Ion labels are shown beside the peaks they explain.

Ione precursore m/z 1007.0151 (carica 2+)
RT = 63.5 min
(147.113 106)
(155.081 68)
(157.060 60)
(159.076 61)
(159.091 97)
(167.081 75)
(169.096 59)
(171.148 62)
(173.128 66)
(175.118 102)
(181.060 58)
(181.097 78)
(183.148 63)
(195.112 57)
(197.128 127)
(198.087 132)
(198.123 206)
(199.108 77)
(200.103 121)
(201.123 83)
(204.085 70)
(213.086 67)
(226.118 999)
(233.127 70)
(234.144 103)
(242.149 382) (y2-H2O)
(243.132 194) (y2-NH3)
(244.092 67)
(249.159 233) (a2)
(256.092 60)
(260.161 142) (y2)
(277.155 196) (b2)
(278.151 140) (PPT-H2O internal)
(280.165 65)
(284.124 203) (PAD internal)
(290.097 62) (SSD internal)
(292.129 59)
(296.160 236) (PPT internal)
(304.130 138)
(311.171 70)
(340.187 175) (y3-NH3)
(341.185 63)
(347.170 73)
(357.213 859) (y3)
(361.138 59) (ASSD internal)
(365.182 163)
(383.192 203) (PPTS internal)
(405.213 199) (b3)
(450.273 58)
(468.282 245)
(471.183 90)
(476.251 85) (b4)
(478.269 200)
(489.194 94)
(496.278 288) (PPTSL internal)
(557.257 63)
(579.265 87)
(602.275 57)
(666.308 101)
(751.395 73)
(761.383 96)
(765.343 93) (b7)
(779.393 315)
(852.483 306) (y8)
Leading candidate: YLQASSDIPADPPTSLPQI
Reliability: highly likely
Elemental formula: C90H141N21O31
Calculated mass: 2012.0102 Da
Bonds covered: 7 of 18
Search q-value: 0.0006
Observed mass: 2012.016 Da
Order not shown by the fragments: Y1-L2, S5-D7, I8-D11, P12-L16, Q18-I19

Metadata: For digestion, trypsin was used. MS2 fragmentation method: HCD.